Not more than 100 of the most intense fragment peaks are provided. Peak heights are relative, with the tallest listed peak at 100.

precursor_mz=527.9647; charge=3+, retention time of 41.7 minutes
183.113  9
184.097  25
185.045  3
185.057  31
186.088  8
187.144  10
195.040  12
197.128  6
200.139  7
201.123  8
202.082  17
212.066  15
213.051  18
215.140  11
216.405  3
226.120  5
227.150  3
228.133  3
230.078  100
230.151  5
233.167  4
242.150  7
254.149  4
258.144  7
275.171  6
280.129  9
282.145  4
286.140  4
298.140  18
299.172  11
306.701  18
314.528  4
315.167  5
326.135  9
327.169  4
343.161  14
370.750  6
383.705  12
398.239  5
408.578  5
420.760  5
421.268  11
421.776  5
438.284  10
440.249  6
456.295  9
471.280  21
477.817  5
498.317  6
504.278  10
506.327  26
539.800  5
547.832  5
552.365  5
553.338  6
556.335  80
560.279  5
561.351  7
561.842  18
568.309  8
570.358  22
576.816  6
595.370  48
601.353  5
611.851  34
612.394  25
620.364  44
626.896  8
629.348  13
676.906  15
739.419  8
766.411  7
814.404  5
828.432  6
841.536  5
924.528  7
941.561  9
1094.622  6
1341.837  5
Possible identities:
1) DNIQGITK[Succinyl]PAIRR - high
Modified residues: succinylation on K8
Calculated mass: 1580.8635 Da
Matched intensity: 57%
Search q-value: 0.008
From protein: Histone H4 (H4C1, P62805)
Location: 25-37
Organism: Homo sapiens
Measured neutral mass: 1580.872 Da
Order taken from the database: D1-N2, G5-I6, P9-R13
Fragment assignments:
int(QG) 186.088
int(IT-CO) 187.144
int(IT-H2O) 197.128
int(NI-CO) 200.139
a2 202.082
b2-H2O 212.066
b2-NH3 213.051
int(IT) 215.140
int(NI) 228.133
b2 230.078
int(IQ) 242.150
int(IQG) 299.172
y5^2+ 306.701
a3 315.167
b3-NH3 326.135
b3 343.161
y6^2+ 420.760
int(PAIR) 438.284
y7^2+ 471.280
y4-NH3 498.317
y9^2+ 556.335
y5-NH3 595.370
y10-NH3^2+ 611.851
y5 612.394
y10^2+ 620.364
y11^2+ 676.906
y7-NH3 924.528
y7 941.561

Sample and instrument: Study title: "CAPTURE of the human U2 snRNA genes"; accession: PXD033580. The sample derives from Homo sapiens. Sample details: strain: HEK293 stably expressing dCas9BAP and BirA; material: crosslinked chromatin; treatment: PSE guide RNA (G6); time: 24 h after guide transfection; extract: streptavidin pull-down of biotinylated dCas9. Proteins were digested with trypsin. Instrument: Q Exactive; fragmentation: HCD.